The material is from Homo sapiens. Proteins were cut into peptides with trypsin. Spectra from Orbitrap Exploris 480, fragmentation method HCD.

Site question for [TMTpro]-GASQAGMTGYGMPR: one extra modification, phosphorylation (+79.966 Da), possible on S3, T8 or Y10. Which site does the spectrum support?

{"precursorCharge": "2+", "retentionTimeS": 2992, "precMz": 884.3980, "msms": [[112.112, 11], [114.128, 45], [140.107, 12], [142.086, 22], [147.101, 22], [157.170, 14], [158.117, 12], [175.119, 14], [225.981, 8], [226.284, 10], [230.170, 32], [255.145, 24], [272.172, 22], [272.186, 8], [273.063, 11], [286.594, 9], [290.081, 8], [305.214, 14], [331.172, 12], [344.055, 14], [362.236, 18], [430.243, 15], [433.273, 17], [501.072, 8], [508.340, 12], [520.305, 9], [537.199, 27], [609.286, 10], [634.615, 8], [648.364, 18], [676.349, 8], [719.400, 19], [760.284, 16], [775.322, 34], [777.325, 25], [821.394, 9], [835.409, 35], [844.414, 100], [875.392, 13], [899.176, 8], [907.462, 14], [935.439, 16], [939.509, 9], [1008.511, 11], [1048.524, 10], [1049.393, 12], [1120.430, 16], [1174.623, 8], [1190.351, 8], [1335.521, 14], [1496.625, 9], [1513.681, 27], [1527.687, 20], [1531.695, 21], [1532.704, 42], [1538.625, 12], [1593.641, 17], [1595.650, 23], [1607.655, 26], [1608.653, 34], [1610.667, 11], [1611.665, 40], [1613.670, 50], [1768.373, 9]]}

Evidence: y6 at 760.284 and b8 at 1008.511. Fits Y10. Does not fit T8. For b4 at 648.364, b5 at 719.400 and y10 at 1120.430, Y10 gives a match and placement on S3 gives none. It sits on Y10: [TMTpro]-GASQAGMTGY[Phospho]GMPR.

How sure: secure, 99%
Interpreted peaks: 175.119 y1, 255.145 y2-NH3, 272.172 y2, 305.214 tag ion, 362.236 b1, 433.273 b2, 520.305 b3, 648.364 b4, 719.400 b5, 760.284 y6, 835.409 precursor-H3PO4++, 875.392 precursor-H2O++, 907.462 b7, 1008.511 b8, 1049.393 y9, 1120.430 y10, 1335.521 y12, 1496.625 b12